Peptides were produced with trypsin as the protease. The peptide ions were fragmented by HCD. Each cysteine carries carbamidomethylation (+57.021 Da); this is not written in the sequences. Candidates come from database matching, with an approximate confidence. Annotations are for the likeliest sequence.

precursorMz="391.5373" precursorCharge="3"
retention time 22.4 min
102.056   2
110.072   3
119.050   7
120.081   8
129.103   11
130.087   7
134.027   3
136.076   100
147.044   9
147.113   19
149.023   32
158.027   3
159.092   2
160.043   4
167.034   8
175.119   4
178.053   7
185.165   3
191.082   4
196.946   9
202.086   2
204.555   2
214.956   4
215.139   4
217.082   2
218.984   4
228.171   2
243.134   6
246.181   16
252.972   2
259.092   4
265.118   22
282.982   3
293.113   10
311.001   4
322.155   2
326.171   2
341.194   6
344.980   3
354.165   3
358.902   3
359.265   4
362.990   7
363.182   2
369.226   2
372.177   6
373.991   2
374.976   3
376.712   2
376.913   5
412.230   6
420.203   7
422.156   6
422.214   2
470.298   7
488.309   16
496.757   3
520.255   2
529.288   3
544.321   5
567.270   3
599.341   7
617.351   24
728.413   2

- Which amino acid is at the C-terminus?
  Residue: arginine (R).

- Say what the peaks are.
  136.076 [immonium Y], 341.194 [y5++], 412.230 [y7++], 544.321 [y4], 175.119 [y1], 496.757 [y8-NH3++], 110.072 [immonium H], 322.155 [a2], 376.712 [y6++], 159.092 [immonium W]

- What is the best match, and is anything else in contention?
  1. YWAAHQQLR (99%)